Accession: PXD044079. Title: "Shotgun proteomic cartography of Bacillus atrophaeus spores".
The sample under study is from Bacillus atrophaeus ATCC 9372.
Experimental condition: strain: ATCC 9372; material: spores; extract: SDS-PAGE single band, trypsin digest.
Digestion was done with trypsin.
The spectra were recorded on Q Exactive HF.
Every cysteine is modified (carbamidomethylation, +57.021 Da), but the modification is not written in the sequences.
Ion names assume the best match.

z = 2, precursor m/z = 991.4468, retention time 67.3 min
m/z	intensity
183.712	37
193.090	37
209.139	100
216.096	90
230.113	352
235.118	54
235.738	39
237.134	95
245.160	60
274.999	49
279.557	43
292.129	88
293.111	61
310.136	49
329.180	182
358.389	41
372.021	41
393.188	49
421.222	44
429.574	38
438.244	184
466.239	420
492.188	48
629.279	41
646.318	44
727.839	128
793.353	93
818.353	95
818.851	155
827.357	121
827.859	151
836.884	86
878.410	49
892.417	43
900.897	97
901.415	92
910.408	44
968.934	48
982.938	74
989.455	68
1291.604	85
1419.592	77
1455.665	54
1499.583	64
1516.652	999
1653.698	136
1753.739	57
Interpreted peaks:
| m/z | ion |
|---|---|
| 310.136 | y2 |
| 1419.592 | y10 |
| 1516.652 | y11 |
| 1653.698 | y12 |
| 827.357 | y12++ |
| 230.113 | b2 |
| 329.180 | b3 |
| 466.239 | b4 |
| 878.410 | b7 |
| 1291.604 | b10 |
| 646.318 | b10++ |
| 727.839 | b11++ |
| 793.353 | b12++ |
| 836.884 | b13++ |
| 900.897 | b14++ |
| 292.129 | y2-H2O |
| 293.111 | y2-NH3 |
| 818.353 | y12-H2O++ |
| 818.851 | y12-NH3++ |
| 827.859 | b13-H2O++ |
| 438.244 | a4 |
| 982.938 | precursor-NH3++ |
| 209.139 | internal VH-CO |
| 216.096 | internal SQ |
| 235.118 | internal HP |
| 237.134 | internal VH |
Proposed sequence: TQVHPWEREQYMSQY
Est. probability: 0.99
Modifications: none | Molecular formula: C88H124N24O27S | Mass error: +0.1 ppm | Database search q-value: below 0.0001 | Taxon: Bacillus atrophaeus